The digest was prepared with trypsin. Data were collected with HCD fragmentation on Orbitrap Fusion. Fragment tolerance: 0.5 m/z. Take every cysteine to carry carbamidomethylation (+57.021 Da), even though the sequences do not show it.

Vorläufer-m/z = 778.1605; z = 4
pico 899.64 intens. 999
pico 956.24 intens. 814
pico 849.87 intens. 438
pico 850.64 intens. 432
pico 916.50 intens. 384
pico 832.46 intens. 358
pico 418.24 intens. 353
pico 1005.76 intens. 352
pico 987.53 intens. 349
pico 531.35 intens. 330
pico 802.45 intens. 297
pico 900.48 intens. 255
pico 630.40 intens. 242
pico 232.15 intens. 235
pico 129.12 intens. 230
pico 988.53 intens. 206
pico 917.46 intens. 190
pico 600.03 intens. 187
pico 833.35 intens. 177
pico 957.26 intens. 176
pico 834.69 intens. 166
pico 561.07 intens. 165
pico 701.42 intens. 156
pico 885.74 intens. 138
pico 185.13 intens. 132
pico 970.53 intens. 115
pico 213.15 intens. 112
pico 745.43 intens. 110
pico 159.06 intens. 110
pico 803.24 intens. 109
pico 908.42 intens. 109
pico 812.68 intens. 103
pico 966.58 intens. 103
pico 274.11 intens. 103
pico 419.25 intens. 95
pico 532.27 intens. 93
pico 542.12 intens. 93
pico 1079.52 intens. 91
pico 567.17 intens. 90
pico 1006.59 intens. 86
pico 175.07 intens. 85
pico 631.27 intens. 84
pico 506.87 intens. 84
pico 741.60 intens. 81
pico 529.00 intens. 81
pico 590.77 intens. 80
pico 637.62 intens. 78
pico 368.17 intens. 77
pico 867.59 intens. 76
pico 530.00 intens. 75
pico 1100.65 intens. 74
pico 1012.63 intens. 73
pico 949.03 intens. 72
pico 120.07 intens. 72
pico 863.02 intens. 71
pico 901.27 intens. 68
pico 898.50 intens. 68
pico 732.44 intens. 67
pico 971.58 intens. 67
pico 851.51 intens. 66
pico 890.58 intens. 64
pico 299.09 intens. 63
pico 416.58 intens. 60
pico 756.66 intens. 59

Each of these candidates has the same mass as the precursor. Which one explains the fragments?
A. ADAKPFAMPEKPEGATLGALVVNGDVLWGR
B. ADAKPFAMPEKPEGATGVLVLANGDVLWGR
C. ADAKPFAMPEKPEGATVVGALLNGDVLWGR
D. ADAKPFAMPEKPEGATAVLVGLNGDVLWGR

B fits best. Counting the matched b and y ions gives 16 for A, 24 for B, 17 for C and 17 for D.

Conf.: 99%
Identified fragments: 899.64 -> b18(2+); 956.24 -> b19(2+); 849.87 -> b17(2+) or y17(2+); 916.50 -> y8; 832.46 -> b8; 418.24 -> y3; 1005.76 -> b20(2+); 987.53 -> y9; 531.35 -> y4; 802.45 -> y7; 630.40 -> y5 or b6; 232.15 -> y2; 988.53 -> y9 13C; 917.46 -> y8 13C; 833.35 -> b8 13C; 701.42 -> b7; 970.53 -> y9-NH3; 745.43 -> y6; 419.25 -> y3 13C; 532.27 -> y4 13C; 567.17 -> b17(3+); 175.07 -> y1; 368.17 -> b4-H2O; 1100.65 -> y10; 120.07 -> imm F; 898.50 -> y8-H2O; 971.58 -> y9-NH3 13C; 890.58 -> b18-H2O(2+)